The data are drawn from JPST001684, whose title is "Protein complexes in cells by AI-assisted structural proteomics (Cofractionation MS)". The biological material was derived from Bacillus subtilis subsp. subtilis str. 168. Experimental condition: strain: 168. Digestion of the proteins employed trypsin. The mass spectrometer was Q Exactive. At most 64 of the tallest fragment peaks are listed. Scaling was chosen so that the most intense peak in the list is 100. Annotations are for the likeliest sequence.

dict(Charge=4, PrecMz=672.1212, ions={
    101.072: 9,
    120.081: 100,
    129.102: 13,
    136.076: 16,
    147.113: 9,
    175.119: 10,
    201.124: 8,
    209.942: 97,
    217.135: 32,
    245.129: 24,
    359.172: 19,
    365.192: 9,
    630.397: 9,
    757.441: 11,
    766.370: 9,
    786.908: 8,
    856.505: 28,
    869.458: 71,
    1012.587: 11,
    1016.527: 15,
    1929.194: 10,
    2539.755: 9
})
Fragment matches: F immonium = 120.081 | y7 = 869.458 | b3^2+ = 217.135 | b8 = 856.505 | internal-PF = 245.129 | internal-PFN = 359.172 | Y immonium = 136.076 | y8 = 1016.527 | y1-H2O = 129.102 | b10 = 1012.587 | b7 = 757.441 | y3 = 365.192 | y1 = 147.113 | internal-IS = 201.124
Suggested sequence: LYRVPAGVVGVISPFNFPFFLSMK
Probability: 0.90
Formula: C132H197N29O29S; Theoretical neutral mass: 2684.4553 Da; Mass error: +0.2 ppm; Share of listed intensity explained: 69%; Backbone bonds with an ion: 8 of 23; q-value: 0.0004; Organism: Bacillus subtilis